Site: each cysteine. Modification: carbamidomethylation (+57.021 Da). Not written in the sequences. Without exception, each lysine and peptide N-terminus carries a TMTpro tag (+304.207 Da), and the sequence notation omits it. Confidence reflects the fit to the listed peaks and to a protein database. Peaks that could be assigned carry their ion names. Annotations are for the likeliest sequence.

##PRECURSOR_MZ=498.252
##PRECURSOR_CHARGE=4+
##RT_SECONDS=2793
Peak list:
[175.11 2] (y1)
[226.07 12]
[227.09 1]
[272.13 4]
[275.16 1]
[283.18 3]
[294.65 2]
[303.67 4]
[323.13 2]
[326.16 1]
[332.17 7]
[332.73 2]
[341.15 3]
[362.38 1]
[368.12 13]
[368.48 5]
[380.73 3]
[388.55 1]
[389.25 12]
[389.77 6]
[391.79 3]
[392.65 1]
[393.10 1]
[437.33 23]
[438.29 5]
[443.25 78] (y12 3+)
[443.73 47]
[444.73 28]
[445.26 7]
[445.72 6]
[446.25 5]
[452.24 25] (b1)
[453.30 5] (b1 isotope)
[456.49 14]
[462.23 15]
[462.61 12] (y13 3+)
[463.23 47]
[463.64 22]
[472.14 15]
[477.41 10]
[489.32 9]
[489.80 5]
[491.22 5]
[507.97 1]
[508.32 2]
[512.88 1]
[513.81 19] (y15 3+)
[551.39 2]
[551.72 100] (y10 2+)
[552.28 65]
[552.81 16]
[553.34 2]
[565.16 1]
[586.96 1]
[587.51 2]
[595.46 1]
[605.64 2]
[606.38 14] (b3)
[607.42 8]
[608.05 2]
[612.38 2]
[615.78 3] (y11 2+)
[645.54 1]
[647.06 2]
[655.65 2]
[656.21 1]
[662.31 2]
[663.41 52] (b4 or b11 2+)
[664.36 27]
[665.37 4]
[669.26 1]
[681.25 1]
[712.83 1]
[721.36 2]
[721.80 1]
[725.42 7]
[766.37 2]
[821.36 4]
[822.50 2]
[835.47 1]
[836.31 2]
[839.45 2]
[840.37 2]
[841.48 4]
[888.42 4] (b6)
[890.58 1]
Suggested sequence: FPGGPQPDPAGSHHER
Confidence: 0.99
Modifications: only the fixed ones
Chemical formula: C81[13C]7H129N25[15N]2O26
Calculated mass: 1988.9778 Da
Explained intensity: 37%
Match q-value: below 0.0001
Protein: tRNA (guanine-N(7)-)-methyltransferase (trmB, A0A291QBJ3)
Neutral mass: 1988.979 Da
Order not fixed by the main ion series: P2-G3, P7-E15

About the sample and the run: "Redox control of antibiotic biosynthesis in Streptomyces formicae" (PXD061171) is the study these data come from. Species: Streptomyces formicae. The sample: material: whole-cell biomass; medium: SFM agar; time: 5 days growth. The digesting enzyme was trypsin. Instrument: Orbitrap Eclipse; fragmentation: CID. Low-resolution MS/MS; allow 0.5 m/z on fragment masses.